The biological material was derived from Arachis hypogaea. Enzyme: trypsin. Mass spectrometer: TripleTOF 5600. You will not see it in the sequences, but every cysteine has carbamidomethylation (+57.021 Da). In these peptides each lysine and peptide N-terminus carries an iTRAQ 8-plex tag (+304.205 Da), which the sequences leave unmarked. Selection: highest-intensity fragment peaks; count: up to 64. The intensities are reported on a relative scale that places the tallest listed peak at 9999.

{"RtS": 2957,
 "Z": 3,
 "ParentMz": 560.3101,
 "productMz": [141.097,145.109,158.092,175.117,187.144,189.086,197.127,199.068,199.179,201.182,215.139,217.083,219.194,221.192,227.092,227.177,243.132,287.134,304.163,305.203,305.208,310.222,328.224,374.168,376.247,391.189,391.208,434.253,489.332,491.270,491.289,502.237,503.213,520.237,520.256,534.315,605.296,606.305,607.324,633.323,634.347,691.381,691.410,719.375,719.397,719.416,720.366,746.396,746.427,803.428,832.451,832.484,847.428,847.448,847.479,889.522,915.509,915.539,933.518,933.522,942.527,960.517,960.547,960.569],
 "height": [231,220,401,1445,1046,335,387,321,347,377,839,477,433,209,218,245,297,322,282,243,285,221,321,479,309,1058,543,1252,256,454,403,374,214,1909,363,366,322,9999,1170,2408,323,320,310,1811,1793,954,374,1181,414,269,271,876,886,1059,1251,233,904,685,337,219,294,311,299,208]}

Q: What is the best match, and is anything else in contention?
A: EGDILTLLESER, firm, 99%

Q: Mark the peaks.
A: 158.092: y1-NH3, 175.117: y1, 187.144: int(LT-CO), 189.086: int(ES-CO), 197.127: int(LT-H2O), 199.179: int(IL-CO), 215.139: int(LT), 217.083: int(ES), 227.177: int(IL), 243.132: int(LE), 287.134: y2-NH3, 304.163: y2, 328.224: int(ILT), 374.168: y3-NH3, 391.189: y3, 434.253: b1, 491.270: b2, 503.213: y4-NH3, 520.237: y4, 606.305: b3, 633.323: y5, 719.397: b4, 746.396: y6, 832.484: b5, 847.448: y7, 915.509: b6-H2O, 933.518: b6, 942.527: y8-H2O, 960.547: y8

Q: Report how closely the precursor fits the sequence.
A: Using the theoretical m/z of 560.3103, one obtains an error of -0.4 ppm.

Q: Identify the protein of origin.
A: 40S ribosomal protein S28 (Ahy_A02g004981, A0A445E5C3), residues 94 to 105.

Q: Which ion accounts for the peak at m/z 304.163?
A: m/z 304.163: y2, the last 2 residues (ER), charge 1+.

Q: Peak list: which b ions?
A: b1, b2, b3, b4, b5 and b6.